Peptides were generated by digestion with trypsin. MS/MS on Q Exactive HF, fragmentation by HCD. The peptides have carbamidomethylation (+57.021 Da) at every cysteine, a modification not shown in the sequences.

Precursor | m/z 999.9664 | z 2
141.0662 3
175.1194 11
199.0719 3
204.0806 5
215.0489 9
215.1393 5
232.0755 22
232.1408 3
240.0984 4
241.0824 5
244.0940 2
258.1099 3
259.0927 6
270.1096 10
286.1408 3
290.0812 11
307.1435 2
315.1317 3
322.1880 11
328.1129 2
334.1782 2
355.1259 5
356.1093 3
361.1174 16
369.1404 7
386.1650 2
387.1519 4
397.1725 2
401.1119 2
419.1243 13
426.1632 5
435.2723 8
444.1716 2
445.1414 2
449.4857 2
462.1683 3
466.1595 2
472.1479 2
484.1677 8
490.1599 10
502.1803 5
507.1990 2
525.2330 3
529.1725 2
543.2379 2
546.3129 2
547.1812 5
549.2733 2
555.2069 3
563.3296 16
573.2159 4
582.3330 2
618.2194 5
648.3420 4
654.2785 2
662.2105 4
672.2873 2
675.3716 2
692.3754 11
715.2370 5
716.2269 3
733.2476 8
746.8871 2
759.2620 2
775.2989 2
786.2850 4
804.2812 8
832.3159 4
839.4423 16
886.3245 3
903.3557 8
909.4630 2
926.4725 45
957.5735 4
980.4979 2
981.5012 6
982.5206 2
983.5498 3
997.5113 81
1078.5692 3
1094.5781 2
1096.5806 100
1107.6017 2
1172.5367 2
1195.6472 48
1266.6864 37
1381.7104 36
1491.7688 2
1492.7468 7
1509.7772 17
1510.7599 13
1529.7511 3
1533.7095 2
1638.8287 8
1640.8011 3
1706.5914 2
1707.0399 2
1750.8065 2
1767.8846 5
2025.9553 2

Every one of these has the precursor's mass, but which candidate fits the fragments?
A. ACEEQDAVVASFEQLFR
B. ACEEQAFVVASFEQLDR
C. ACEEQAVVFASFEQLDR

A, peptide ACEEQDAVVASFEQLFR. Matching b and y ions: 21 for A, 9 for B and 9 for C.

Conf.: 0.99
Marked peaks:
175.1194: y1+ +R
322.1880: y2+ +F
435.2723: y3+ +L
563.3296: y4+ +Q
692.3754: y5+ +E
839.4423: y6+ +F
926.4725: y7+ +S
997.5113: y8+ +A
1096.5806: y9+ +V
1195.6472: y10+ +V
1266.6864: y11+ +A
1381.7104: y12+ +D
1509.7772: y13+ +Q
1638.8287: y14+ +E
232.0755: b2+ +AC
361.1174: b3+ +E
490.1599: b4+ +E
618.2194: b5+ +Q
733.2476: b6+ +D
804.2812: b7+ +A
903.3557: b8+ +V
980.4979: y8-NH3+
1078.5692: y9-H2O+
1491.7688: y13-H2O+
1492.7468: y13-NH3+
472.1479: b4-H2O+
715.2370: b6-H2O+
716.2269: b6-NH3+
886.3245: b8-NH3+
204.0806: a2+
462.1683: a4+
240.0984: internal EQ-H2O
241.0824: internal EE-H2O
244.0940: internal QD
258.1099: internal EQ
259.0927: internal EE
286.1408: internal DAV
290.0812: internal CE
315.1317: internal QDA
369.1404: internal EEQ-H2O
387.1519: internal EEQ
401.1119: internal CEE-H2O
419.1243: internal CEE
444.1716: internal EQDA
502.1803: internal EEQD
547.1812: internal CEEQ